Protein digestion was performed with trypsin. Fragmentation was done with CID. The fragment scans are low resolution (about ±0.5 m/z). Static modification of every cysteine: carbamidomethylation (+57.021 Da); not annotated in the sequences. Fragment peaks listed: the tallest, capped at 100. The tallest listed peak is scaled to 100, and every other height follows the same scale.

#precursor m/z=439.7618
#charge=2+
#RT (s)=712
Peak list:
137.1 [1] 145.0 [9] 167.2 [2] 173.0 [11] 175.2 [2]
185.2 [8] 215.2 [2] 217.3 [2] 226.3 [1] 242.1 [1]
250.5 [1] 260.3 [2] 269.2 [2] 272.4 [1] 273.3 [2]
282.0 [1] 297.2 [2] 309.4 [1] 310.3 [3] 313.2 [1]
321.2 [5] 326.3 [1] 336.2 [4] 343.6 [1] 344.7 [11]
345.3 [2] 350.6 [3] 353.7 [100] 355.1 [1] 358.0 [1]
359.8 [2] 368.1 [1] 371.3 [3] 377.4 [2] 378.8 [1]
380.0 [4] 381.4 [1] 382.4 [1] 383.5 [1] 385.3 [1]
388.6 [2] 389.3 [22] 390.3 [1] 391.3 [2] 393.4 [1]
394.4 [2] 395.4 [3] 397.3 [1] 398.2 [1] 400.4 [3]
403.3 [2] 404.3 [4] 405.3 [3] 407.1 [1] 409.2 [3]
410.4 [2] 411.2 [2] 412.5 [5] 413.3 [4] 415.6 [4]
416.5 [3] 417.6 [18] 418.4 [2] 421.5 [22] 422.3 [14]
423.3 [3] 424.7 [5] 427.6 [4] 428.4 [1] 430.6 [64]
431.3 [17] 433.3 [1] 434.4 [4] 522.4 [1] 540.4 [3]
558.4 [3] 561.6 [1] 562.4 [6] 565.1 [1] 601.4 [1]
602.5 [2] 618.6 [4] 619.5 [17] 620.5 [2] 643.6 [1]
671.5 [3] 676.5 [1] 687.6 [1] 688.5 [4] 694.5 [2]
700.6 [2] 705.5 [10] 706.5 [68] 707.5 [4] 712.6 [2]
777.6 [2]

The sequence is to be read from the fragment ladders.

For precursor m/z 439.7618 and charge 2+: neutral mass 877.509 Da.

With water plus a proton (19.018) as the starting point, the y ladder from the C-terminus reads:
y 185.2: +166.2 = a gap of unknown composition
y 321.2: +136.0 = a gap of unknown composition
y 434.4: +113.2 = L/I
y 562.4: +128.0 = K/Q
y 619.5: +57.1 = G
y 706.5: +87.0 = S
What is left from the last y ion to MH+: 172.0 = a gap that fits A + T, or D + G (order open)

Start at 1.007 (a proton) and follow the b series from the N-terminus:
b2 173.0: +172.0 = a gap that fits A + T, or D + G (order open)
b3 260.3: +87.3 = S
b 558.4: +298.1 = a gap of unknown composition
From the last b ion to the whole peptide (MH+ - H2O): 302.1 = a gap of unknown composition

That gives [gap 172.0]SG(K/Q)L[gap 136.0][gap 166.2]; these steps do not settle the rest. I and L are not distinguished.

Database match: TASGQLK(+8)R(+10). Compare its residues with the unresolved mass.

172.0 Da is TA, whose residues add up to 172.085.
136.0 Da is K(+8), whose residues add up to 136.109.
166.2 Da is R(+10), whose residues add up to 166.109.
The peptide's calculated mass is 877.510 Da.

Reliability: near certain
Peak labels:
y1 +R(+10): 185.2
y2 +K(+8): 321.2
y3 +L: 434.4
y4 +Q: 562.4
y5 +G: 619.5
y5^2: 310.3
y6 +S: 706.5
y6^2: 353.7
y7^2 +A: 389.3
b2 +TA: 173.0
b3 +S: 260.3
b6 +GQL: 558.4
y6-18: 688.5
y6-18^2: 344.7
b6-18: 540.4
a2: 145.0
precursor-18^2: 430.6
y5 M+1: 620.5
y6 M+1: 707.5